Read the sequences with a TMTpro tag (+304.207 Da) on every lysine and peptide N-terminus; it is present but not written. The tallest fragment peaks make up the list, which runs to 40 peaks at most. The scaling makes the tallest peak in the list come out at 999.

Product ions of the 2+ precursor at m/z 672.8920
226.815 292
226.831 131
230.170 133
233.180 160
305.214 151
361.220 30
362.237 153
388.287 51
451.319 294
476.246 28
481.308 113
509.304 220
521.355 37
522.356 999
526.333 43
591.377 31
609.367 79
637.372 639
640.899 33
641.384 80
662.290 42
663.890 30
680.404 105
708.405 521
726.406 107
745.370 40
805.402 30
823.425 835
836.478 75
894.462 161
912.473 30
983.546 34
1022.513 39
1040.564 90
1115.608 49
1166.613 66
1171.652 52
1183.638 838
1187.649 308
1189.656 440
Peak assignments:
305.214	whole tag
362.237	b1
451.319	y1
481.308	a2
509.304	b2
522.356	y2
609.367	a3
663.890	parent-H2O++
680.404	a4
708.405	b4
823.425	b5
836.478	y5
894.462	b6
983.546	y6
Peptide call: GFQAN(deam)AK
Chance of being right: 99%
Formula: C48[13C]14H99N11[15N]4O17
Precursor mass error: +0.0 ppm
Intensity explained: 50%
Bond coverage: 5 of 6
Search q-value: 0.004
Protein match: Flagellar hook protein FlgE (flgE, Q6MHY9)
Location: 404-410

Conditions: Peptides were generated by digestion with trypsin. Note that the instrument was Orbitrap Fusion Lumos.